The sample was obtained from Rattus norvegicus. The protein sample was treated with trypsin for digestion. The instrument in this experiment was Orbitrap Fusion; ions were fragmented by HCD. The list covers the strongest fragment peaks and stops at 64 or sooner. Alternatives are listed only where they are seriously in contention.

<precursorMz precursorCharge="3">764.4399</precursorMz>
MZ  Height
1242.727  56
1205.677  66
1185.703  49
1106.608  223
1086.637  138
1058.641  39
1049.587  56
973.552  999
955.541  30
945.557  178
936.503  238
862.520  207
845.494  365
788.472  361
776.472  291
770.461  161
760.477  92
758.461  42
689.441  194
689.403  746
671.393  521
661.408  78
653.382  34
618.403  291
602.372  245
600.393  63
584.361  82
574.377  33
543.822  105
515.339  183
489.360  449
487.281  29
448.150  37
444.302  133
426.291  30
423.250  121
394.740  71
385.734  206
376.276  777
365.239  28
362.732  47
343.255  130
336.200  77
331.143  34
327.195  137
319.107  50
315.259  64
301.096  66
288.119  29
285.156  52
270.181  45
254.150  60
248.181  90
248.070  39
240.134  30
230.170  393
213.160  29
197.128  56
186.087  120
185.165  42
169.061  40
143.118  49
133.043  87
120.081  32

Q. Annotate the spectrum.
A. 376.28: y1+ | 489.36: y2+ | 618.40: y3+ | 689.44: y4+ | 776.47: y5+ | 936.50: y6+ | 1049.59: y7+ | 1106.61: y8+ | 1205.68: y9+ | 343.26: b1+ | 444.30: b2+ | 515.34: b3+ | 602.37: b4+ | 689.40: b5+ | 788.47: b6+ | 845.49: b7+ | 973.55: b8+ | 1086.64: b9+ | 1185.70: b10+ | 1242.73: b11+ | 600.39: y3-H2O+ | 758.46: y5-H2O+ | 426.29: b2-H2O+ | 584.36: b4-H2O+ | 671.39: b5-H2O+ | 770.46: b6-H2O+ | 955.54: b8-H2O+ | 315.26: a1+ | 574.38: a4+ | 661.41: a5+ | 760.48: a6+ | 945.56: a8+ | 1058.64: a9+ | 185.17: internal IV-CO | 186.09: internal GQ | 213.16: internal IV | 248.07: internal C(+57.02)S | 270.18: internal IVG | 285.16: internal VGQ | 288.12: internal SAE | 301.10: internal C(+57.02)SA-H2O | 319.11: internal C(+57.02)SA | 331.14: internal GLC(+57.02) | 448.15: internal C(+57.02)SAE | 133.04: imm(C(cam)) | 230.17: intact tag

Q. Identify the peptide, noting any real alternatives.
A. {"(+229.16)-LTASSVGQIVGLC(+57.02)SAEIK(+229.16)": "high, 99%"}

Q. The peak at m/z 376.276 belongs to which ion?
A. m/z 376.276 is y1+: the last residue (K), charge 1+.

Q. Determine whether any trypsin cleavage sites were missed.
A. Zero.

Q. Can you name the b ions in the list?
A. b1, b2, b3, b4, b5, b6, b7, b8, b9, b10 and b11.

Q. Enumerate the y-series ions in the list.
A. y1, y2, y3, y4, y5, y6, y7, y8 and y9.